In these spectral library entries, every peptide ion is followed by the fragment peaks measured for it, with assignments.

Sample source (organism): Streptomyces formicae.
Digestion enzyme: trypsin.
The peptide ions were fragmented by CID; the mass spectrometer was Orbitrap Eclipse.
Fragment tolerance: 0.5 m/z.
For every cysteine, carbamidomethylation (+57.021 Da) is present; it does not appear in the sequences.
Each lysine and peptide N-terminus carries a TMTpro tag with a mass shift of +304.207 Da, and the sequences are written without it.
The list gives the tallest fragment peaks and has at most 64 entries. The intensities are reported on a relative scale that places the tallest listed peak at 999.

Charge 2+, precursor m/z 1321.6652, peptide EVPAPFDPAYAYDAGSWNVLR
406.3 [13] "a1"
434.2 [110] "b1"
435.2 [18] "b1 isotope"
505.3 [32] "a2"
533.4 [227] "b2"
534.4 [34] "b2 isotope"
627.4 [13]
630.3 [15]
673.4 [24] "a4"
674.4 [14]
701.5 [121] "b4"
702.5 [43] "b4 isotope"
831.4 [20] "y7"
832.4 [14]
902.5 [174] "y8"
903.4 [155]
904.5 [12]
945.5 [21] "b6"
946.5 [15] "b6 isotope"
971.9 [17]
1017.4 [22] "y9"
1018.4 [21]
1042.6 [13] "b7-18"
1056.0 [38]
1059.5 [18]
1060.5 [530] "b7"
1061.6 [398] "b7 isotope"
1062.6 [48]
1105.5 [34] "y20^2"
1180.5 [25] "y10"
1181.6 [32]
1228.7 [11]
1229.6 [19]
1251.6 [50] "y11"
1252.6 [38] "y11 isotope"
1253.5 [13]
1391.7 [29] "b10"
1392.7 [24] "b10 isotope"
1414.7 [29] "y12"
1415.7 [51]
1565.7 [24] "y14-17"
1566.7 [15] "y14-17 isotope"
1582.7 [525] "y14"
1583.4 [39]
1583.8 [999]
1584.8 [307]
1586.0 [12]
1625.7 [13]
1697.7 [25] "y15"
1698.7 [59]
1699.7 [13]
1740.8 [83] "b13"
1741.8 [133]
1742.9 [31]
1812.8 [18]
1941.7 [53] "y17"
1942.9 [241]
1943.9 [96]
Match probability: 99%

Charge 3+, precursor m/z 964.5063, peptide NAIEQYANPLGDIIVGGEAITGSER
383.1 [175]
448.2 [273] "y4"
451.2 [130]
549.3 [472] "y5"
662.4 [132] "y6"
709.7 [114]
710.4 [154]
732.4 [157] "b4"
733.2 [189]
795.7 [145]
796.3 [365] "b12^2"
796.8 [150]
816.5 [125]
817.4 [108]
827.5 [191]
838.4 [116]
842.4 [169] "y17^2 or b5-18"
843.4 [445] "b13-18^2 or b5-17"
844.3 [242]
852.4 [292] "b13^2"
853.0 [699]
859.5 [123]
860.5 [148] "b5"
878.3 [136]
886.9 [119]
899.4 [125] "y18^2"
900.1 [182]
903.7 [113]
908.9 [331]
909.5 [999] "b14^2"
910.0 [240]
910.3 [142]
915.5 [155]
919.5 [515] "y9"
920.4 [332] "y9 isotope"
921.3 [117]
925.8 [119]
929.5 [278]
931.5 [143]
932.5 [111]
946.3 [158]
946.8 [197]
947.1 [127]
947.4 [235]
976.4 [656] "y10"
977.5 [389] "y10 isotope"
1075.5 [259] "y11"
1076.6 [313] "b7-18"
1077.5 [123] "b7-18 isotope"
1080.4 [196] "y21^2 or b18^2"
1094.5 [149] "b7"
1115.5 [119]
1116.0 [312] "b19^2"
1116.5 [256]
1172.6 [532] "b20^2"
1173.0 [342]
1188.6 [357] "y12"
1190.3 [107]
1208.6 [623] "b8"
1209.6 [389] "b8 isotope"
1214.0 [142]
1223.1 [443] "b21^2"
1223.8 [165]
1419.7 [107]
Match probability: 99%

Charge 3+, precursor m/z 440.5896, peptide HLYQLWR
136.1 [143] "imm Y"
175.1 [36] "y1"
207.6 [137]
221.7 [211] "b1^2"
248.2 [42]
249.1 [141]
264.2 [57]
277.1 [71]
278.1 [309] "b2^2"
278.6 [52]
292.6 [40]
305.2 [79]
345.7 [245]
346.1 [77]
359.7 [385] "b3^2"
360.2 [55]
361.2 [161] "y2"
362.1 [29] "y2 isotope"
368.2 [42]
368.7 [31]
380.1 [34]
383.1 [117] "y5^2"
383.6 [45]
391.6 [39]
403.0 [48]
405.2 [58]
408.2 [40]
409.8 [78]
411.2 [29]
414.3 [589] "a1"
415.3 [79]
417.2 [599]
417.7 [63]
423.3 [53]
423.8 [525] "b4^2"
425.1 [70]
431.2 [41]
431.7 [201]
434.8 [280] "precursor-18^3"
466.3 [39]
474.3 [383] "y3"
475.3 [61] "y3 isotope"
480.2 [135] "b5^2"
480.7 [30]
506.3 [29]
529.3 [44]
555.3 [387] "b2"
556.1 [34]
556.4 [30]
573.3 [51] "b6^2"
573.8 [31]
580.2 [33]
581.8 [40]
582.3 [68]
582.8 [31]
583.2 [51]
585.4 [69]
602.4 [999] "y4"
603.3 [257] "y4 isotope"
718.4 [74] "b3"
723.4 [33]
765.4 [491] "y5"
766.4 [144] "y5 isotope"
878.5 [77] "y6"
Match probability: 99%

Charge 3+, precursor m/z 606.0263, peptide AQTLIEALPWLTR
243.1 [15]
276.2 [44] "y2"
336.7 [99] "y5^2"
337.2 [36]
350.7 [46]
359.8 [76]
360.3 [25]
389.2 [23] "y3"
393.2 [23] "y6^2"
415.8 [18]
416.3 [174] "b5^2"
416.8 [84]
417.2 [33]
451.3 [52]
452.2 [41]
452.6 [18]
480.8 [258] "b6^2"
481.3 [168]
481.8 [34]
485.2 [17]
493.4 [20]
504.4 [27] "b2"
515.7 [29]
516.3 [999] "b7^2"
516.8 [657]
517.4 [99]
549.8 [41] "y9^2"
550.3 [64]
561.3 [21]
562.4 [35]
570.8 [34]
572.9 [554] "b8^2"
573.4 [631]
573.9 [133]
574.4 [41]
575.6 [21]
578.3 [33]
588.3 [111] "b3-17"
589.3 [23] "b3-17 isotope"
594.3 [26]
597.4 [65]
672.4 [846] "y5"
673.4 [598]
674.4 [98]
718.5 [133] "b4"
719.4 [57] "b4 isotope"
770.9 [20]
771.5 [38]
785.5 [130] "y6"
786.5 [108]
787.4 [27]
821.9 [32]
831.6 [33] "b5"
832.6 [17] "b5 isotope"
856.6 [90] "y7"
857.5 [79]
985.5 [77] "y8"
986.5 [83]
1031.6 [23] "b7"
1032.6 [24]
1098.6 [15] "y9"
1099.6 [16]
1144.7 [49] "b8"
1145.7 [46]
Match probability: 99%

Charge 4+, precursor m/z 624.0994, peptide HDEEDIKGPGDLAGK
408.3 [26]
451.3 [65] "y1"
465.7 [76]
466.1 [61]
481.2 [53] "y7^2"
481.7 [27]
486.7 [18]
492.6 [134] "b7^3"
493.0 [67]
493.3 [30]
508.4 [460] "y2"
509.3 [90] "y2 isotope"
509.8 [90] "y8^2"
510.3 [53]
511.5 [89]
511.9 [41]
522.2 [44]
522.7 [26]
560.2 [23]
563.2 [48]
563.6 [25]
571.8 [21]
579.4 [306] "y3"
580.3 [89] "y3 isotope"
588.9 [24]
589.3 [25]
589.6 [42]
593.4 [32]
595.3 [24]
598.0 [215]
601.3 [293] "b11^3"
601.7 [252]
602.0 [101]
603.1 [286]
606.3 [56]
615.2 [38]
615.6 [33]
616.2 [19]
629.8 [48]
632.9 [25]
639.3 [542] "b12^3"
653.4 [20]
656.8 [67]
662.9 [999] "b13^3"
681.7 [42]
682.1 [31]
682.4 [22]
692.5 [43] "y4"
725.9 [50] "y9^2"
726.4 [38]
726.8 [18]
738.4 [182] "b7^2"
739.0 [173]
766.9 [94] "b8^2"
767.4 [90]
782.7 [27] "y10^2"
807.5 [18] "y5"
901.6 [69] "b11^2"
902.4 [22]
958.5 [26]
972.5 [23]
1018.6 [36] "y8"
1019.6 [18] "y8 isotope"
1101.5 [40]
Match probability: 99%